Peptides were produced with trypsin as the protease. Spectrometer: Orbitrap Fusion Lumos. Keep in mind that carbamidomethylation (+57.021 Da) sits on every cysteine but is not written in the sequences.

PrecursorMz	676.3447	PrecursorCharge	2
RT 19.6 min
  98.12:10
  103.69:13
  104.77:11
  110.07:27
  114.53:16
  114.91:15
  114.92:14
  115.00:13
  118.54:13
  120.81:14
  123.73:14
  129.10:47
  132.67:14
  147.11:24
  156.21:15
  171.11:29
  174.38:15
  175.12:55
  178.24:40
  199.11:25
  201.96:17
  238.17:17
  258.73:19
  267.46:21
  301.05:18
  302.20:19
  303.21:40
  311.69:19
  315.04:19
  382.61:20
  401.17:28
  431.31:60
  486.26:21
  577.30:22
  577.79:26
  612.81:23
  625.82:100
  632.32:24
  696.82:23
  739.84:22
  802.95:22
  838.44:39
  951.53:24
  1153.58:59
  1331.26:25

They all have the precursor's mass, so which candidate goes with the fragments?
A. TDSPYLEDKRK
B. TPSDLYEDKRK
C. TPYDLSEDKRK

Answer: B

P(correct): 0.99
Peak identities:
- 129.10: y1-H2O
- 147.11: y1
- 171.11: a2
- 199.11: b2
- 303.21: y2
- 401.17: b4
- 431.31: y3
- 577.30: y9++
- 577.79: y9++ M+1
- 625.82: y10++
- 838.44: y6
- 951.53: y7
- 1153.58: y9